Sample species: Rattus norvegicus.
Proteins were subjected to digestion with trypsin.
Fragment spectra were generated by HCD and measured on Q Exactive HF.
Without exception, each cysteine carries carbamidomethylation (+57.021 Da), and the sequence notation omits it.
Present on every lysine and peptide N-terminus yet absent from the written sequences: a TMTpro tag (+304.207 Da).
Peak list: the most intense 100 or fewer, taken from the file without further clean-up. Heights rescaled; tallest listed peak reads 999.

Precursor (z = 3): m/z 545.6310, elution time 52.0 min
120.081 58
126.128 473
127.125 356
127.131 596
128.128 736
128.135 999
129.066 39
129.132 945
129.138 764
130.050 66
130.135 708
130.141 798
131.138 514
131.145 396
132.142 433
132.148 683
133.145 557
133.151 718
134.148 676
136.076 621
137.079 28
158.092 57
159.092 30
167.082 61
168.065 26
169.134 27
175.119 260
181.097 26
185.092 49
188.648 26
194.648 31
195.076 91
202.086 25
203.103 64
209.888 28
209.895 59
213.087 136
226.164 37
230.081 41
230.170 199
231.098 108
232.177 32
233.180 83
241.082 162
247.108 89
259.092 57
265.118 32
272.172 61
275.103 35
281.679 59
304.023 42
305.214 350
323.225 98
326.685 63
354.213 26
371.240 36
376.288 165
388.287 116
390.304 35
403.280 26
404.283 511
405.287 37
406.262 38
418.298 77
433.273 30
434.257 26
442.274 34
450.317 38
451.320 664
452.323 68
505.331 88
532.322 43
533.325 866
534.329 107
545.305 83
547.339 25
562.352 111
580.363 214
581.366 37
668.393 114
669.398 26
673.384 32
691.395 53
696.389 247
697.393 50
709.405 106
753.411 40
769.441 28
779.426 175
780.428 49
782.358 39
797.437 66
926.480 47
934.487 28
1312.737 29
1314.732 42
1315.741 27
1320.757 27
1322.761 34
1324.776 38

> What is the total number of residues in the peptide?
8 residues in total.

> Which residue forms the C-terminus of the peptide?
K, that is, lysine.

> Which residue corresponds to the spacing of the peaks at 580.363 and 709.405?
A gap of 129.042 fits glutamate (E), residue mass 129.043.

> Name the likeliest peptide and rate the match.
VEYTEEEK - confident

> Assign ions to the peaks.
126.128 reporter
127.125 reporter
127.131 reporter
128.128 reporter
128.135 reporter
129.132 reporter
129.138 reporter
130.135 reporter
130.141 reporter
131.138 reporter
131.145 reporter
132.142 reporter
132.148 reporter
133.145 reporter
133.151 reporter
134.148 reporter
136.076 imm Y
137.079 imm Y 13C
203.103 int. TE-CO
213.087 int. TE-H2O
226.164 y(1)++
231.098 int. TE
241.082 int. EE-H2O
247.108 int. YT-H2O
259.092 int. EE
265.118 int. YT
281.679 y(2)-H2O++
305.214 tag ion
376.288 a(1)
404.283 b(1)
405.287 b(1) 13C
451.320 y(1)
452.323 y(1) 13C
505.331 a(2)
533.325 b(2)
534.329 b(2) 13C
562.352 y(2)-H2O
580.363 y(2)
581.366 y(2) 13C
668.393 a(3)
669.398 a(3) 13C
691.395 y(3)-H2O
696.389 b(3)
697.393 b(3) 13C
709.405 y(3)
769.441 a(4)
779.426 b(4)-H2O
780.428 b(4)-H2O 13C
797.437 b(4)
926.480 b(5)